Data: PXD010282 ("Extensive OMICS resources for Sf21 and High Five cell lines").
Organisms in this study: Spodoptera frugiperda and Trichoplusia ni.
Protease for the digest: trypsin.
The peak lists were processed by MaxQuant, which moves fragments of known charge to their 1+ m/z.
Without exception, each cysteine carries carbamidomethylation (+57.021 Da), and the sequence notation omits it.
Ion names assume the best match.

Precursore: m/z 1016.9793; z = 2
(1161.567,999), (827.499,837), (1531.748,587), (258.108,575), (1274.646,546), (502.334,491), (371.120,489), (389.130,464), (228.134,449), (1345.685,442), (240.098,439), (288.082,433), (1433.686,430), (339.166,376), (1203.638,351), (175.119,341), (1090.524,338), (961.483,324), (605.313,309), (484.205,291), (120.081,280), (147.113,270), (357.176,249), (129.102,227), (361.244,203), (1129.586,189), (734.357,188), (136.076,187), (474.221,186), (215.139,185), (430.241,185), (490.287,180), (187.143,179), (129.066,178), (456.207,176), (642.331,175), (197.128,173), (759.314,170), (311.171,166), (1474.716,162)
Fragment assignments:
147.11,y1
361.24,y3
490.29,y4
605.31,y5
734.36,y6
961.48,y8
1090.52,y9
1161.57,y10
1274.65,y11
1345.69,y12
1474.72,y13
1531.75,y14
288.08,b3
389.13,b4
759.31,b8
129.10,y1-H2O
371.12,b4-H2O
484.21,b5-H2O
187.14,int(TL-CO)
197.13,int(TL-H2O)
215.14,int(TL)
228.13,int(NL)
240.10,int(GEA-H2O)
258.11,int(GEA)
339.17,int(ENL-H2O)
357.18,int(ENL)
Possible peptides:
1) DGDTLGEAIAENLEDETIK (prob. 0.99)
Modified residues: none
Calculated monoisotopic mass: 2031.9484 Da
Matched intensity: 69%
Species: Spodoptera frugiperda
Precursor neutral mass: 2031.944 Da